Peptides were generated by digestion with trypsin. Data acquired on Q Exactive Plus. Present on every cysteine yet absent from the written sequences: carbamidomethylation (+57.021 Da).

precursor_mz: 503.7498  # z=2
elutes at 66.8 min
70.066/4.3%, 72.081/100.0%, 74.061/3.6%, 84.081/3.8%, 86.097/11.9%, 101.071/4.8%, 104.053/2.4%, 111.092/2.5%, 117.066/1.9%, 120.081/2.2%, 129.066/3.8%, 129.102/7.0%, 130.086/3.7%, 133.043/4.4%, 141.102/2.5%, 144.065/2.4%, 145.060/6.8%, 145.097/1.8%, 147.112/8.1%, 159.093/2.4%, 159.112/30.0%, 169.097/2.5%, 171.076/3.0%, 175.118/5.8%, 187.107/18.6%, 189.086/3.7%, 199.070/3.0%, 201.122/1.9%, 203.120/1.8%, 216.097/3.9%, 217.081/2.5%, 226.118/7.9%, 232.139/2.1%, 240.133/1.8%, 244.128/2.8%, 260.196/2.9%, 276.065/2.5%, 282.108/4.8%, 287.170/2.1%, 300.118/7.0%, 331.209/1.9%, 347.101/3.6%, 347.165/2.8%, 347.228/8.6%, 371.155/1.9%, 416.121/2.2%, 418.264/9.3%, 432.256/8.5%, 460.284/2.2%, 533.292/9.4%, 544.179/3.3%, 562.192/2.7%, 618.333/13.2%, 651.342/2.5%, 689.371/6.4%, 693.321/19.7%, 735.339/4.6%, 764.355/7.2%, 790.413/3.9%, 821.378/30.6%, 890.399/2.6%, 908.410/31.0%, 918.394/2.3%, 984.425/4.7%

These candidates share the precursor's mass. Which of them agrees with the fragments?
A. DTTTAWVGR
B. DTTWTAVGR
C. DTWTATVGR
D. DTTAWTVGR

It is D, DTTAWTVGR. b and y ion matches: 6 for A, 6 for B, 6 for C and 8 for D.

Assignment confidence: 99%
Assignments: 72.081 is V immonium; 74.061 is T immonium; 159.093 is W immonium; 175.118 is y1; 189.086 is a2; 199.070 is b2-H2O; 217.081 is b2; 232.139 is y2; 300.118 is b3-H2O; 331.209 is y3; 371.155 is b4-H2O; 432.256 is y4; 618.333 is y5; 689.371 is y6; 790.413 is y7